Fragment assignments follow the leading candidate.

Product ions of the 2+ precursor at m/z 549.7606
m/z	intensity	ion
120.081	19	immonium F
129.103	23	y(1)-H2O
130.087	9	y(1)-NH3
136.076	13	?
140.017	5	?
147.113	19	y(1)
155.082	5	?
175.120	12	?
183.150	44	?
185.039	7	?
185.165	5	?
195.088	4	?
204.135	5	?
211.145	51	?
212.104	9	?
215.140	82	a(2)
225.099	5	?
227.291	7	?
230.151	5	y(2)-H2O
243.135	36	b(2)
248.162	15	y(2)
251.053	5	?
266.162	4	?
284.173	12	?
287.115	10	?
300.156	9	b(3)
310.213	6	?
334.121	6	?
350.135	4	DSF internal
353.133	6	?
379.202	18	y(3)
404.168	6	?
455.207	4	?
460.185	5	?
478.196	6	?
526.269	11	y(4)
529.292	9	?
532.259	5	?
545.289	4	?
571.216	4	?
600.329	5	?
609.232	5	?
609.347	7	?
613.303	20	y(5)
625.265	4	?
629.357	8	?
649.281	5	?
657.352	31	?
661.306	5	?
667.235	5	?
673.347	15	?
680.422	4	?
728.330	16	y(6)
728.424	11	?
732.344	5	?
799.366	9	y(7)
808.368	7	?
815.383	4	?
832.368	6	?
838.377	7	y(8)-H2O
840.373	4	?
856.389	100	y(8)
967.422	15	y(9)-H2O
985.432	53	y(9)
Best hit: IEGADSFMTK, probability 0.99
Mods: none | Chemical formula: C47H75N11O17S | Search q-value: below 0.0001 | Neutral mass: 1097.507 Da

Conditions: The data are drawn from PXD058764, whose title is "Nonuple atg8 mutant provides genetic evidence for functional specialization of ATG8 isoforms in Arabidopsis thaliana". Sample: Arabidopsis thaliana. Conditions of this sample: strain: Col-0; material: seedlings, 7-day-old; extract: streptavidin pull-down of biotinylated proteins, on-bead trypsin digest. Cleavage enzyme: trypsin. Measured on Orbitrap Exploris 480 (HCD).